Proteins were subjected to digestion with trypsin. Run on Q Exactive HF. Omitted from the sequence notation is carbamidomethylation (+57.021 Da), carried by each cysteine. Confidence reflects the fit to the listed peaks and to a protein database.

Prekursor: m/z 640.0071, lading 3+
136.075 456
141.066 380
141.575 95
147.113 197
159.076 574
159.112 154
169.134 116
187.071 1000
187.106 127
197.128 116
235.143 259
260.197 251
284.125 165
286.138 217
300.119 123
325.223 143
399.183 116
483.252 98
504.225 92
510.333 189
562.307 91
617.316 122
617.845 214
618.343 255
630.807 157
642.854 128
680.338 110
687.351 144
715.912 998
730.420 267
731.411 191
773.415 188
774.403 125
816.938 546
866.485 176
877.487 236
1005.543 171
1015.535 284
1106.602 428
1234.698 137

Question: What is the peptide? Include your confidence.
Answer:
1. GEVSDPVKTQFGYHIIK (very strong, 99%)

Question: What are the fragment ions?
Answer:
* 187.071 = b2
* 715.912 = y12++
* 159.076 = a2
* 816.938 = y14++
* 136.075 = Y immonium
* 1106.602 = y9
* 730.420 = y6
* 618.343 = y10++ isotope
* 260.197 = y2
* 877.487 = y7
* 286.138 = b3
* 617.845 = y10++
* 147.113 = y1
* 510.333 = y4
* 773.415 = y13++
* 866.485 = y15++
* 1005.543 = y8
* 159.112 = int VS-CO
* 325.223 = int PVK
* 1234.698 = y10
* 187.106 = int VS
* 300.119 = int SDP
* 197.128 = int PV
* 169.134 = int PV-CO
* 399.183 = int VSDP

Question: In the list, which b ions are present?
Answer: b2 and b3.

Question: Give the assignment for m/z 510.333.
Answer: Identity of m/z 510.333: y4 - the last 4 residues (HIIK), charge 1+.

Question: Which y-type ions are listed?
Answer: y1, y2, y4, y6, y7, y8, y9, y10, y12, y13, y14 and y15.

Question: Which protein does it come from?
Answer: Foldase protein PrsA (prsA, A0ABM5LUI5), residues 206 to 222.